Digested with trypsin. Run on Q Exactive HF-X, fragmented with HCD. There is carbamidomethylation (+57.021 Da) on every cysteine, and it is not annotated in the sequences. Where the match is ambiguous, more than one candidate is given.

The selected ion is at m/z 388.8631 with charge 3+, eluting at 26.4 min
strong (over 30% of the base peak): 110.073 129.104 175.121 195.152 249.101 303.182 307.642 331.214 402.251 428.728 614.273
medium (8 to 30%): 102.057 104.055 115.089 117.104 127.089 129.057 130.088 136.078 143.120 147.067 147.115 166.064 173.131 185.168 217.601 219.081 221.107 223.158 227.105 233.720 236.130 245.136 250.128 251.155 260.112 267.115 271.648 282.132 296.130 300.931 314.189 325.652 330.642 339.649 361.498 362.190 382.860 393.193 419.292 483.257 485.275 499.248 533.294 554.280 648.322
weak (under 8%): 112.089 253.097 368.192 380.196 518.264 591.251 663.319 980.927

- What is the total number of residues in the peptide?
  The peptide is 10 residues long.

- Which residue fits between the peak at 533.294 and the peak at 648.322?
  Between the peaks lies a gap of 115.028, matching aspartate (D), for which the residue mass is 115.027.

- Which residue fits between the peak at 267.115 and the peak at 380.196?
  The observed gap, 113.081, agrees with the residue mass of leucine or isoleucine (L/I), 113.084.

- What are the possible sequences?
  EHIHDMAGVR (confidence 99%)

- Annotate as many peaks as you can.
  y1 175.12
y3 331.21
y4 402.25
y5 533.29
y6 648.32
y7^2 393.19
y9^2 518.26
b2 267.12
b3 380.20
y3-NH3 314.19
b2-H2O 249.10
b3-H2O 362.19
b4-H2O 499.25
b4-H2O^2 250.13
b5-H2O 614.27
b5-H2O^2 307.64
a1 102.06
p-H2O^3 382.86
internal HI-CO 223.16
internal HI 251.16
internal HD 253.10
immonium M 104.06
immonium H 110.07
immonium R-NH3 112.09

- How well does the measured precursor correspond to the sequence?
  The calculated value is m/z 388.8575, and the resulting error is +14.5 ppm.